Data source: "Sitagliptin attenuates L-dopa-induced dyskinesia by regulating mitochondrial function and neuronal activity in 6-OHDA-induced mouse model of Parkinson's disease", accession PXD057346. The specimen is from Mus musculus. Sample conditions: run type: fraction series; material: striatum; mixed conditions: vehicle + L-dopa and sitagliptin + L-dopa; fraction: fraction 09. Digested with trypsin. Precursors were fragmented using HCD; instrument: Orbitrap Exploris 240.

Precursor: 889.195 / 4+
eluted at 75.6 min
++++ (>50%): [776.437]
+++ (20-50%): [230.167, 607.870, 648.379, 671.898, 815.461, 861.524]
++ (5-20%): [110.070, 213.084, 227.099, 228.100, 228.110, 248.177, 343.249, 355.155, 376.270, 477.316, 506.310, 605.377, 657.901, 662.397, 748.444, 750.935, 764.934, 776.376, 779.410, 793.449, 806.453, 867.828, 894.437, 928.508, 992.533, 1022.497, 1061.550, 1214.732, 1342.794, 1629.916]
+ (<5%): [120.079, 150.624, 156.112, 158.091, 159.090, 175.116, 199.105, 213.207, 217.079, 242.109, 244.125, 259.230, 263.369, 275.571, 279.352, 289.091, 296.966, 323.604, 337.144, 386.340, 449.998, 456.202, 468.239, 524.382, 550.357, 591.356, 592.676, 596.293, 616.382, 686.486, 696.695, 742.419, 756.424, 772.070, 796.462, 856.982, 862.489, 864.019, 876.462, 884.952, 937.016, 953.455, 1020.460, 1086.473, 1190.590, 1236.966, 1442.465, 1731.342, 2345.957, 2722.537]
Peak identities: y1 at 376.270 | y2 at 477.316 | y3 at 591.356 | y4 at 648.379 | y5 at 779.410 | y6 at 894.437 | y7 at 1022.497 | b2 at 686.486 | b6^2+ at 550.357 | b7 at 1214.732 | b7^2+ at 607.870 | b8 at 1342.794 | b8^2+ at 671.898 | b9^2+ at 764.934 | b10 at 1629.916 | b10^2+ at 815.461 | b12^2+ at 928.508 | b13^2+ at 992.533 | b9-NH3^2+ at 756.424 | b10-H2O^2+ at 806.453 | PEQ-H2O internal at 337.144 | PEQ internal at 355.155 | TPEQ internal at 456.202 | PEQI internal at 468.239 | PEQIQ internal at 596.293 | immonium W at 159.090 | intact tag at 230.167
Likeliest peptide: (tmt)-VK(tmt)SVNLDQWTPEQIQC(cam)M(ox)QDMGNTK(tmt) (99%)
Mods: a TMT 6/10/11-plex tag on the N-terminus, a TMT 6/10/11-plex tag on K2, carbamidomethylation on C16, oxidation on M17 and a TMT 6/10/11-plex tag on K24
Molecular formula: C143[13C]12H252N37[15N]3O48S3
Bonds covered: 15 of 23
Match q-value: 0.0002
From protein: Stromal membrane-associated protein 1 (Smap1, Q91VZ6)
Taxon: Mus musculus
Precursor neutral mass: 3552.751 Da
Order not shown by the fragments: V1-K2, S3-L6, P11-E12, I14-M17